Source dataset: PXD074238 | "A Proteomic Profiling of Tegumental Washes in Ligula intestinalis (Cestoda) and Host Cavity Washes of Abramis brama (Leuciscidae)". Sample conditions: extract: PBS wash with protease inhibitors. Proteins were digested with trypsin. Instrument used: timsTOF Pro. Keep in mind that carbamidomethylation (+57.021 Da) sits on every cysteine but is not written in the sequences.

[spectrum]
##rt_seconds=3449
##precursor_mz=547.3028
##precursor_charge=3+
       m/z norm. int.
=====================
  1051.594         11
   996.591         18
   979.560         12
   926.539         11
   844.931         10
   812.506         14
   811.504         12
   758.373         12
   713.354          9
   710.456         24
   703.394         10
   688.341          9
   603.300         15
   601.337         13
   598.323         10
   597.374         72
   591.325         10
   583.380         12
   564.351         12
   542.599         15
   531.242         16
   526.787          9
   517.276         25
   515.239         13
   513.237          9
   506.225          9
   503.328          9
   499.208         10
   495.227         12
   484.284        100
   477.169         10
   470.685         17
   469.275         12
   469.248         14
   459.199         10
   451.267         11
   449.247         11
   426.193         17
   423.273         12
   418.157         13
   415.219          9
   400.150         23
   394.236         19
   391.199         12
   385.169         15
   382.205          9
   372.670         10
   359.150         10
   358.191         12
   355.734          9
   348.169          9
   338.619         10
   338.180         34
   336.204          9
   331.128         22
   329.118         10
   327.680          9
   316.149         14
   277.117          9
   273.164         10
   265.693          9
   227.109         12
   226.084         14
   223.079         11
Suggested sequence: ISDQSLANTIISHLK, secure
Modified residues: none
Molecular formula: C71H122N20O24
Theoretical neutral mass: 1638.8941 Da
Cleavages seen: 7 of 14
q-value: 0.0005
Precursor neutral mass: 1638.887 Da
Labelled peaks: 484.284: y4 | 597.374: y5 | 338.180: internal-ISH | 710.456: y6 | 331.128: internal-SDQ | 996.591: y9 | 426.193: b4-H2O | 531.242: b5 | 316.149: b3 | 418.157: internal-SDQS | 979.560: y9-NH3 | 811.504: y7 | 451.267: internal-IISH | 513.237: b5-H2O | 355.734: y6^2